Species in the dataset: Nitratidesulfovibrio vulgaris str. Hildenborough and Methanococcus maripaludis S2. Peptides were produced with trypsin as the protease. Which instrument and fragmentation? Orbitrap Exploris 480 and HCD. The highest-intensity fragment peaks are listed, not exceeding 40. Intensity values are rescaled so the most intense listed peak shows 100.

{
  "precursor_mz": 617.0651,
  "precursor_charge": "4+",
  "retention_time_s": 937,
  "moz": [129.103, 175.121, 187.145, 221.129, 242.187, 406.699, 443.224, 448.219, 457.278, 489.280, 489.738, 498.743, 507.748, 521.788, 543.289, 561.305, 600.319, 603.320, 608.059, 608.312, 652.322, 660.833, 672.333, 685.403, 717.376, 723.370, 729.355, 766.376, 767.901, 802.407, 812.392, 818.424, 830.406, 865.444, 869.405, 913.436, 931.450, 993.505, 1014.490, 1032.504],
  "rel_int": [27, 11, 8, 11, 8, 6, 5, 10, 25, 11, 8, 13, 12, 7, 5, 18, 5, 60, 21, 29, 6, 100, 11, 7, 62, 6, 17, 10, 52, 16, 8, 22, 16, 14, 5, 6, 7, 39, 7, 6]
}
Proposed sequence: LGRSEEGTTTLDYEPEEVKRR
Probability: 99%
Lower-ranked matches: none
Modifications: none; Formula: C103H169N31O39; Calculated monoisotopic mass: 2464.2194 Da; Error: +4.8 ppm; Intensity explained: 61%; Bonds covered: 10 of 20; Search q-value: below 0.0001; Protein: Elongation factor G (DVU_0881, Q72DP8); Taxon: Nitratidesulfovibrio vulgaris
Marked peaks:
y_1: 175.121
b_8-H2O++: 406.699
b_10-H2O++: 507.748
y_8++: 521.788
b_5: 543.289
y_9++: 603.320
y_10-NH3++: 652.322
y_10++: 660.833
b_6: 672.333
y_11++: 717.376
b_7: 729.355
y_12++: 767.901
a_8: 802.407
b_8-H2O: 812.392
y_13++: 818.424
b_8: 830.406
b_9-H2O: 913.436
b_9: 931.450
b_10-H2O: 1014.490
b_10: 1032.504